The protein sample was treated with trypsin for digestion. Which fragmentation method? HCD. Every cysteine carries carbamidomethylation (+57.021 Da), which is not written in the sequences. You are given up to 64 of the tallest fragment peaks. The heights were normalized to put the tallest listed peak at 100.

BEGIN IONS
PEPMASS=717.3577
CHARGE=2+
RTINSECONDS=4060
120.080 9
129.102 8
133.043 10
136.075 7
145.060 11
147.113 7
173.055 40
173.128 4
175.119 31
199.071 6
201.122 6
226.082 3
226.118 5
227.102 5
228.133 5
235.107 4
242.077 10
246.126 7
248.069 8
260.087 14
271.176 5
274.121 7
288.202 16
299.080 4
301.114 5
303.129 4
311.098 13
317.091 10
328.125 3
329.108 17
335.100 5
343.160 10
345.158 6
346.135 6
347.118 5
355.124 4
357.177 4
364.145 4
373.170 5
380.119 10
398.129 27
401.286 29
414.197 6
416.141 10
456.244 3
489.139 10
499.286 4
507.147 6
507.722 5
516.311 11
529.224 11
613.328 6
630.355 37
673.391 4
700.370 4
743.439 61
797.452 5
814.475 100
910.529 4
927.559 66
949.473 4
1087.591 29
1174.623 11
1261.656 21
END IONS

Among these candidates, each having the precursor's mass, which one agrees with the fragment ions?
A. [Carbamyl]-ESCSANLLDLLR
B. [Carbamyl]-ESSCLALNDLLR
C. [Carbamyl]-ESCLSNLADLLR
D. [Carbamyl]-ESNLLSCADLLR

B. Matched ions (b and y): 10 for A, 15 for B, 9 for C and 8 for D.

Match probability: 99%
Fragment ions: y7+ at 814.475, y8+ at 927.559, y6+ at 743.439, b1+ at 173.055, y5+ at 630.355, y1+ at 175.119, y9+ at 1087.591, y3+ at 401.286, y11+ at 1261.656, b3-H2O+ at 329.108, y2+ at 288.202, b2+ at 260.087, y4+ at 516.311, y10+ at 1174.623, a1+ at 145.060, b4-H2O+ at 489.139, int LND at 343.160, int SSC-H2O at 317.091, b2-H2O+ at 242.077, imm(C(cam)) at 133.043, int SC at 248.069, int CL-CO at 246.126, int CL at 274.121, int ALND at 414.197, b4+ at 507.147, y5-NH3+ at 613.328, int CLA at 345.158, y7-NH3+ at 797.452, y2-NH3+ at 271.176, b3+ at 347.118, int LN at 228.133, int SSC at 335.100, y4-NH3+ at 499.286, y8-NH3+ at 910.529, int LNDL at 456.244